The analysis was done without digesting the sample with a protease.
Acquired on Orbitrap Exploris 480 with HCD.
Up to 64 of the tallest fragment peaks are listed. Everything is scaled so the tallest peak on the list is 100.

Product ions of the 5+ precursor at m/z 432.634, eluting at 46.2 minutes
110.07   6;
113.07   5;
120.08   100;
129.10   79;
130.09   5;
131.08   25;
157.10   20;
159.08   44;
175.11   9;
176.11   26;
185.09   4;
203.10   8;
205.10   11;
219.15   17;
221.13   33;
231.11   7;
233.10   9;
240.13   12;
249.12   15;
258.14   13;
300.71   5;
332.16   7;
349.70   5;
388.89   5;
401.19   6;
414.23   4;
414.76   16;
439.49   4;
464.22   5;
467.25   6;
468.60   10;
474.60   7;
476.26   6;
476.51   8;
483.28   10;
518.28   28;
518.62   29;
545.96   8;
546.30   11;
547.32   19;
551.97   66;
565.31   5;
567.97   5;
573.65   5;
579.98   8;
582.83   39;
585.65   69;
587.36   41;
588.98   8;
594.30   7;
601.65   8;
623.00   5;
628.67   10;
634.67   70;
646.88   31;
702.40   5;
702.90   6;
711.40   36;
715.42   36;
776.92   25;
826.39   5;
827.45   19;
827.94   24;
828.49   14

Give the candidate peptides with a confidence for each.
#1 TGVFTTMEKAGAHLQGGAKRV: firm

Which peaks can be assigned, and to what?
110.07 (H immonium), 120.08 (F immonium), 129.10 (internal GV-28), 131.08 (a2), 157.10 (internal GV), 159.08 (b2), 175.11 (internal TT-28), 185.09 (internal TT-18), 203.10 (internal TT), 205.10 (internal TM-28), 221.13 (internal FT-28), 231.11 (internal FT-18), 233.10 (internal TM), 240.13 (b3-18), 249.12 (internal FT), 258.14 (b3), 349.70 (y7-17^2+), 388.89 (y12^3+), 414.76 (y8^2+), 474.60 (y14^3+), 483.28 (y9^2+), 518.28 (y15^3+), 518.62 (y15^3+ isotope), 547.32 (y11^2+), 551.97 (y16^3+), 582.83 (y12^2+), 585.65 (y17^3+), 587.36 (y6), 634.67 (y18^3+), 646.88 (y13^2+), 702.40 (y14-18^2+), 702.90 (y14-17^2+), 711.40 (y14^2+), 715.42 (y7), 776.92 (y15^2+), 827.45 (y16^2+), 827.94 (y16^2+ isotope)

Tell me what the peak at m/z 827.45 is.
m/z 827.45 is assigned as y16^2+, that is, the last 16 residues (TMEKAGAHLQGGAKRV), charge 2+.

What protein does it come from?
Glyceraldehyde-3-phosphate dehydrogenase (GAPDH, P04406, Homo sapiens), residues 99 to 119.